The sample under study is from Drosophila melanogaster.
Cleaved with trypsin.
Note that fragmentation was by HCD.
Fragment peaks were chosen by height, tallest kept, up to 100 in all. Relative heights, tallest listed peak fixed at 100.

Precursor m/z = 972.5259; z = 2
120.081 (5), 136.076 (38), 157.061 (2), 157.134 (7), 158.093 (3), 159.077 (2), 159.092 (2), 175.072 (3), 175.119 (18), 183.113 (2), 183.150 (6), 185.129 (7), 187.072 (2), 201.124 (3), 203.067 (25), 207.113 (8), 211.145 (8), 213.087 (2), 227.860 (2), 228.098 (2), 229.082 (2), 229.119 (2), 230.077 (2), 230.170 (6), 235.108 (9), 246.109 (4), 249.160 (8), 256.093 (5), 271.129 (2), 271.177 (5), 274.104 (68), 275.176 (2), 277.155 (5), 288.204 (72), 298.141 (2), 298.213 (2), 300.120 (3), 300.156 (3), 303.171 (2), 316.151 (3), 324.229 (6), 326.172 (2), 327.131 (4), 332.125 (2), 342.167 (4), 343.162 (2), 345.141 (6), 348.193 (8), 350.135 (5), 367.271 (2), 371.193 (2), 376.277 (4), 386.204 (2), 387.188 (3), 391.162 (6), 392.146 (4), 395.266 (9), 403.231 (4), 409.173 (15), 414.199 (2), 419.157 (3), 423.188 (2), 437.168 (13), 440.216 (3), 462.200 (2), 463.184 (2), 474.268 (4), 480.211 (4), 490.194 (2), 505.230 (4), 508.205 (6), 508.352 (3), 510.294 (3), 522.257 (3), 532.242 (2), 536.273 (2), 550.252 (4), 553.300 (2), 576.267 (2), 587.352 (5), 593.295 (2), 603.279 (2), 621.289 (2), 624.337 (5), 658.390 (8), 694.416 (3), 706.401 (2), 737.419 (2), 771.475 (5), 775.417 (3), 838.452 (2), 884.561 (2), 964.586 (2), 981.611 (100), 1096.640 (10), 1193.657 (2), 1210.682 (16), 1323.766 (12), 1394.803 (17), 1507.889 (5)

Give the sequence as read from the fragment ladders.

With m/z 972.5259 and charge 2+, the precursor has a neutral mass of 1943.037 Da.

y-ion ladder, read starting at the C-terminus, from H2O plus a proton (19.018):
y1 175.119: +156.101 = R
y2 288.204: +113.085 = L/I
y3 403.231: +115.027 = D
y4 474.268: +71.037 = A
y5 587.352: +113.084 = L/I
y6 658.390: +71.038 = A
y7 771.475: +113.085 = L/I
y8 884.561: +113.086 = L/I
y9 981.611: +97.050 = P
y10 1096.640: +115.029 = D
y11 1210.682: +114.042 = N
y12 1323.766: +113.084 = L/I
y13 1394.803: +71.037 = A
y14 1507.889: +113.086 = L/I
MH+ - last y ion: 436.16 = residues not identified by this step

Stepping through the b ions from the N-terminus, beginning from a proton (1.007):
b2 203.067: +202.060 = a gap consistent with A + M, or D + S
b3 274.104: +71.037 = A
b4 437.168: +163.064 = Y
b5 550.252: +113.084 = L/I
b6 621.289: +71.037 = A

Together the steps give <202.060>AYLALNDPLLALADLR, with each open stretch written as its mass. I and L are not distinguished.

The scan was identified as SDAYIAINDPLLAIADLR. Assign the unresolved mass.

SD accounts for the 202.060 gap (calc. 202.059).
Total: 1943.036 Da calculated, 1943.037 Da from the precursor.

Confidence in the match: firm, 99%
Fragment annotation: immonium Y (136.076), internal IA-CO (157.134), y1-NH3 (158.093), internal DA-CO (159.077), a2 (175.072), y1 (175.119), internal PL-CO (183.150), internal IA (185.129), internal DA (187.072), internal DL-CO (201.124), b2 (203.067), internal AY-CO (207.113), internal PL (211.145), internal DP (213.087), internal DL (229.119), internal ND (230.077), internal AY (235.108), a3 (246.109), internal YI-CO (249.160), b3-H2O (256.093), y2-NH3 (271.177), b3 (274.104), internal YI (277.155), y2 (288.204), internal IAI (298.213), internal IAD (300.156), internal PLL (324.229), internal DPL (326.172), internal NDP (327.131), internal IND (343.162), internal AYI (348.193), internal DAY (350.135), internal AIAD (371.193), y3-NH3 (386.204), internal PLLA (395.266), y3 (403.231), a4 (409.173), internal AIND (414.199), b4-H2O (419.157), b4 (437.168), internal INDP (440.216), y4 (474.268), internal PLLAI (508.352), a5 (522.257), b5-H2O (532.242), b5 (550.252), y5 (587.352), a6 (593.295), b6-H2O (603.279), b6 (621.289), y6 (658.390), y7 (771.475), y8 (884.561), y9-NH3 (964.586), y9 (981.611), y10 (1096.640), y11-NH3 (1193.657), y11 (1210.682), y12 (1323.766), y13 (1394.803), y14 (1507.889)